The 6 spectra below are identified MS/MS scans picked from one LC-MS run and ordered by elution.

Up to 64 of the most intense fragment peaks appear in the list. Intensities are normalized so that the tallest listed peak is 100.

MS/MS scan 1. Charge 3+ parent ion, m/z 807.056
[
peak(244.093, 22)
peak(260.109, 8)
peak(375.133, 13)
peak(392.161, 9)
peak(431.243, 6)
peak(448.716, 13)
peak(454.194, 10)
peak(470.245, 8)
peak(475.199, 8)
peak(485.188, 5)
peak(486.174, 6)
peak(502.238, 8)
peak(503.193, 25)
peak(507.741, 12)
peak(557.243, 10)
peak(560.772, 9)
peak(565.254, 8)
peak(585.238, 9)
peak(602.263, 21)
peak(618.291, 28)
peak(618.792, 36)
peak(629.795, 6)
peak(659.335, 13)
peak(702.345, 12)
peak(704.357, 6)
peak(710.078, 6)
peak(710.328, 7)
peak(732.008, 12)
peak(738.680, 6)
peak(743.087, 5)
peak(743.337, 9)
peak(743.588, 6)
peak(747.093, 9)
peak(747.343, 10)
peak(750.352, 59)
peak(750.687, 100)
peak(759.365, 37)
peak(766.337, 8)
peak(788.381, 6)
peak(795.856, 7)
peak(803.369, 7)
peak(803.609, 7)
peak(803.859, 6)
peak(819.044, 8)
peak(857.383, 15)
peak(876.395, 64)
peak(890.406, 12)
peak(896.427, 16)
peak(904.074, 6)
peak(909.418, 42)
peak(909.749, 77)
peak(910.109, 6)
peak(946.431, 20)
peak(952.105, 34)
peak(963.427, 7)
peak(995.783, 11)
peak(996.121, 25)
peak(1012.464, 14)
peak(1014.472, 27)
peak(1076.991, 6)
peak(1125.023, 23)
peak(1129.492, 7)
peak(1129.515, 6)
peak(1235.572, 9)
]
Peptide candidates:
#1 AVPQLMPHESTVDPEEPMHFK - 0.90
Precursor neutral mass: 2418.146 Da
Fragment matches: y3 at 431.243; y8^2+ at 507.741; y9^2+ at 565.254; y5 at 659.335; y19^3+ at 750.352; y19^3+ M+1 at 750.687; y6 at 788.381; y15^2+ at 890.406; y17^2+ at 1012.464; y8 at 1014.472; y19^2+ at 1125.023; y9 at 1129.492

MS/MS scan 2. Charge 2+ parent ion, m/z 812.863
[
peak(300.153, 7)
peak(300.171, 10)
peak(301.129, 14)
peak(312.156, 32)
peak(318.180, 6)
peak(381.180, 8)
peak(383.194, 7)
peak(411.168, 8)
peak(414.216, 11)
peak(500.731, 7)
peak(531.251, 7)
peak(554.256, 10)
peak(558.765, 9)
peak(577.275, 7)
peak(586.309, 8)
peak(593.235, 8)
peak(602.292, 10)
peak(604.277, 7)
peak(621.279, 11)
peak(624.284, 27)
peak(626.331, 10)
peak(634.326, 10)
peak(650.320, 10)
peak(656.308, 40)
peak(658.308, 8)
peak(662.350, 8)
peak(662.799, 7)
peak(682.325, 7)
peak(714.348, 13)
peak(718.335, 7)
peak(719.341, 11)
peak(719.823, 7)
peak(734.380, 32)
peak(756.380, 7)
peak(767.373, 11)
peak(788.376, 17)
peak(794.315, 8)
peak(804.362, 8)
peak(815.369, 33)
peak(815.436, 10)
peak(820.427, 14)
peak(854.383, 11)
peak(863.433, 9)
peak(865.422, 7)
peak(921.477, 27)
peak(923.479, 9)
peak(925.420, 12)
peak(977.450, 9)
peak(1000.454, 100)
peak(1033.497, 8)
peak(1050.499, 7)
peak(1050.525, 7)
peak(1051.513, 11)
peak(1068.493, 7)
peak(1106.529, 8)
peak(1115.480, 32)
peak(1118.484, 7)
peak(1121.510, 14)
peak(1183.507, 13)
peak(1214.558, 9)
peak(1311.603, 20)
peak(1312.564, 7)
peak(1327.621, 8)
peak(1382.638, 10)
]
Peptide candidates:
#1 (-17.03)-QMAPVDPDWYYTR - 0.99
Precursor neutral mass: 1623.711 Da
Fragment matches: PVD internal at 312.156; APVD internal at 383.194; b4 at 411.168; y7^2+ at 500.731; y4 at 602.292; y10^2+ at 656.308; y5 at 788.376; y7 at 1000.454; y8 at 1115.480; y9 at 1214.558; y10 at 1311.603; y11 at 1382.638

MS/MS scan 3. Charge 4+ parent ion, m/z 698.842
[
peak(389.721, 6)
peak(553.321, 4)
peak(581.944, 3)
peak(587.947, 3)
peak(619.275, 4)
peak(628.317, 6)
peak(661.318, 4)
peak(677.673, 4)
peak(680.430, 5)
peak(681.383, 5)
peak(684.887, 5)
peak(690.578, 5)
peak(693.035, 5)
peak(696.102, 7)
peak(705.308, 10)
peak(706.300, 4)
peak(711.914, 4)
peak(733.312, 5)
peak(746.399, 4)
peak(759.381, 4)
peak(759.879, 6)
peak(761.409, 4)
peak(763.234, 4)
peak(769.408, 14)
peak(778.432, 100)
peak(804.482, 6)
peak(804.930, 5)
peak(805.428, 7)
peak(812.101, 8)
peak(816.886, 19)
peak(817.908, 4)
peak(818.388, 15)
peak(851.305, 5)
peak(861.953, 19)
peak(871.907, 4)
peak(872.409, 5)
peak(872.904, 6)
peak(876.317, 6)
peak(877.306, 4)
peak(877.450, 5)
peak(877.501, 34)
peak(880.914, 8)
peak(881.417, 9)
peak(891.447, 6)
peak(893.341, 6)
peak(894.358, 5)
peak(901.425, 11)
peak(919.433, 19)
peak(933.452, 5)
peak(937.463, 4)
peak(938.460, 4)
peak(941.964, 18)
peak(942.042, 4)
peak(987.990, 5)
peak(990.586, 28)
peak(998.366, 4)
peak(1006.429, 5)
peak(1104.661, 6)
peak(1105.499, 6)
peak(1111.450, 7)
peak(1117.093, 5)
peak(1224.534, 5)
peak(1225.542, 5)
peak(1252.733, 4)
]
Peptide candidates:
#1 KSWMDGLTIQDFNQHSEQNTSVVK - 0.90
Precursor neutral mass: 2791.339 Da
Fragment matches: b6 at 705.308; y13^2+ at 759.381; y13^2+ M+1 at 759.879; y14^2+ at 816.886; b7 at 818.388; y15-H2O^2+ at 871.907; y15-NH3^2+ at 872.409; y15-NH3^2+ M+1 at 872.904; y15^2+ at 880.914; y15^2+ M+1 at 881.417; a8 at 891.447; b15^2+ at 901.425; b8 at 919.433; y16^2+ at 937.463; y17^2+ at 987.990; b21^2+ at 1224.534

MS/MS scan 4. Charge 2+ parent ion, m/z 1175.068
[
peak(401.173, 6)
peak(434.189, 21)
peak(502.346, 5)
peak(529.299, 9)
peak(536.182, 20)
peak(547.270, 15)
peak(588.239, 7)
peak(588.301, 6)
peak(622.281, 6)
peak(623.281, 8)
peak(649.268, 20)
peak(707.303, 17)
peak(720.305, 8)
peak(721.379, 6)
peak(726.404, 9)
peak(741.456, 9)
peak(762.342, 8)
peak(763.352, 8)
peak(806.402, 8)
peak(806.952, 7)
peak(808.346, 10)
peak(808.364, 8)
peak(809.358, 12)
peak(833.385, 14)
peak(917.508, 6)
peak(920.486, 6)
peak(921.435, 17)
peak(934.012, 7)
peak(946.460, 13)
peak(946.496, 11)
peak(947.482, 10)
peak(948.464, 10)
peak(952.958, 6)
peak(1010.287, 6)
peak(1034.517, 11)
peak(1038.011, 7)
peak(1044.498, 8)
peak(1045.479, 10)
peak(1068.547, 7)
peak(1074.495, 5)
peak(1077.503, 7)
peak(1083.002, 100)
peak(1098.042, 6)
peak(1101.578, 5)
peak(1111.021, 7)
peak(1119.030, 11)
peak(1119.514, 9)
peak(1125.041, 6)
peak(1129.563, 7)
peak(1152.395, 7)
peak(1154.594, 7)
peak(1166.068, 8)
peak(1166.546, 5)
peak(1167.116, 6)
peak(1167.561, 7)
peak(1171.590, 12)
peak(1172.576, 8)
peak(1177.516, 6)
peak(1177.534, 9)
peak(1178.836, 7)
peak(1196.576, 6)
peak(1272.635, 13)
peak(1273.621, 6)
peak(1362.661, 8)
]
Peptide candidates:
#1 LAPYC(+57.02)DLIMTHLLTC(+57.02)LGDDK - 0.99
Precursor neutral mass: 2348.121 Da
Fragment matches: y4 at 434.189; PYC(+57.02)D internal at 536.182; y5 at 547.270; PYC(+57.02)DL internal at 649.268; y6 at 707.303; b6 at 720.305; y14-H2O^2+ at 806.402; y7 at 808.346; b7 at 833.385; y8 at 921.435; b8 at 946.460; y16^2+ at 952.958; y9 at 1034.517; b18^2+ at 1044.498; y18-NH3^2+ at 1074.495; b9 at 1077.503; y18^2+ at 1083.002; parent-H2O^2+ at 1166.068; parent-NH3^2+ at 1166.546; y10 at 1171.590; y11 at 1272.635

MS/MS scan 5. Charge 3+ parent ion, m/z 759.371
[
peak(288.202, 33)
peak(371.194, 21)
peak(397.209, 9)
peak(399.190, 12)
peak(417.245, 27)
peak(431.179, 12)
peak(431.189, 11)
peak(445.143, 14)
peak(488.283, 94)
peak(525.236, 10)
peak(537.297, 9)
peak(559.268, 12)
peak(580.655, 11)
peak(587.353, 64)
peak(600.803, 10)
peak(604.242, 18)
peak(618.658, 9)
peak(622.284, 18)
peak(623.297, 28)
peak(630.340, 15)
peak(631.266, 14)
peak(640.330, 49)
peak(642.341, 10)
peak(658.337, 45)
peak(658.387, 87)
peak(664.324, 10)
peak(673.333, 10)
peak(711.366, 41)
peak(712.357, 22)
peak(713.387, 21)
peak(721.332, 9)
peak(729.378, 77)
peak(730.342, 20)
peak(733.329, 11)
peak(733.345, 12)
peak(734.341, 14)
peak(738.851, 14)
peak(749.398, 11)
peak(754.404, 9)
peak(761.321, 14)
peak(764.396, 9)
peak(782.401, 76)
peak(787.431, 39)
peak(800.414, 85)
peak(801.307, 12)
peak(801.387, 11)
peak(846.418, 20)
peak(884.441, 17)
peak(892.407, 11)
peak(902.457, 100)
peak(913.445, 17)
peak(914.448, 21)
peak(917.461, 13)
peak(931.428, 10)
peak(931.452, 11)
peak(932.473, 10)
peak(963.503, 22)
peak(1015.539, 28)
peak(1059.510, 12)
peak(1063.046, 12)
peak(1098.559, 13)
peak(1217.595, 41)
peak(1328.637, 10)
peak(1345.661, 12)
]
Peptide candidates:
#1 QLESTVAAMQADLDEAITELK - 0.90
Precursor neutral mass: 2275.091 Da
Fragment matches: b3 at 371.194; b5 at 559.268; y11-NH3^2+ at 600.803; a6 at 630.340; b6-H2O at 640.330; b6 at 658.337; y12^2+ at 673.333; b7-H2O at 711.366; b7-NH3 at 712.357; b7 at 729.378; y13-NH3^2+ at 730.342; b8-H2O at 782.401; b8 at 800.414; y15-NH3^2+ at 801.387; b9-H2O at 913.445; b9 at 931.452; b10 at 1059.510; y12-NH3 at 1328.637; y12 at 1345.661

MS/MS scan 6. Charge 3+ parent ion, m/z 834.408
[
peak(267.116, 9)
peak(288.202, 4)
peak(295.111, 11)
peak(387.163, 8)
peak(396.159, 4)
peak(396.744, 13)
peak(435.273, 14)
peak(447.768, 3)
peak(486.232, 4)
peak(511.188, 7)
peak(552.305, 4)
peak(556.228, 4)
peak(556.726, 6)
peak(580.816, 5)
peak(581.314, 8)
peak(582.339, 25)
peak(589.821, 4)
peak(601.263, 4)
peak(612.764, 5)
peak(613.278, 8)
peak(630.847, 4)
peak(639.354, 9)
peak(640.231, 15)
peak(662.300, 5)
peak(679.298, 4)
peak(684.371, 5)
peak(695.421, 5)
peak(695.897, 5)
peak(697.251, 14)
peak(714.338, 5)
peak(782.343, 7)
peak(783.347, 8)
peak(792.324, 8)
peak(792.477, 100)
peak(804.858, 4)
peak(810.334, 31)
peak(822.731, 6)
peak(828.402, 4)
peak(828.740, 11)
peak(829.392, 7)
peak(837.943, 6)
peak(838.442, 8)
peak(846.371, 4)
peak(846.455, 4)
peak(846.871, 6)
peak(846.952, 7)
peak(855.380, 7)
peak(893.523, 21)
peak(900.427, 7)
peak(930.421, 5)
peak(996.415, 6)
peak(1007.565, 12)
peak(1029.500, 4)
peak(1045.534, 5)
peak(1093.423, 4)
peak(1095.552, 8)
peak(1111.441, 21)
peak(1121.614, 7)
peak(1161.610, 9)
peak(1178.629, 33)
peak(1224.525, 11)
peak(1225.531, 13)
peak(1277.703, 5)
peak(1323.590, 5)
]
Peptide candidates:
#1 MYTDEGIWDLVGNNTPIFFLR - 0.99
Precursor neutral mass: 2500.202 Da
Fragment matches: a2 at 267.116; y2 at 288.202; b2 at 295.111; GNNT internal at 387.163; b3 at 396.159; y6^2+ at 396.744; y3 at 435.273; EGIW internal at 486.232; b4 at 511.188; y9-H2O^2+ at 552.305; y10-H2O^2+ at 580.816; y10-NH3^2+ at 581.314; y4 at 582.339; y10^2+ at 589.821; y11-NH3^2+ at 630.847; y11^2+ at 639.354; b5 at 640.231; y5 at 695.421; y12^2+ at 695.897; b6 at 697.251; a7 at 782.343; b7-H2O at 792.324; y6 at 792.477; b7 at 810.334; parent-H2O^3+ at 828.402; parent-NH3^3+ at 828.740; y14-NH3^2+ at 837.943; y14-NH3^2+ M+1 at 838.442; y14^2+ at 846.455; y14^2+ M+1 at 846.952; y7 at 893.523; b8 at 996.415; y8 at 1007.565; b9-H2O at 1093.423; y19-NH3^2+ at 1095.552; b9 at 1111.441; y9 at 1121.614; y10-NH3 at 1161.610; y10 at 1178.629; b10 at 1224.525; b10 M+1 at 1225.531; y11 at 1277.703; b11 at 1323.590

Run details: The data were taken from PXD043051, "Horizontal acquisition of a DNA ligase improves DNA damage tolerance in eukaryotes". The sample was sourced from Adineta vaga. Proteins were proteolysed with trypsin. Instrument: timsTOF Pro.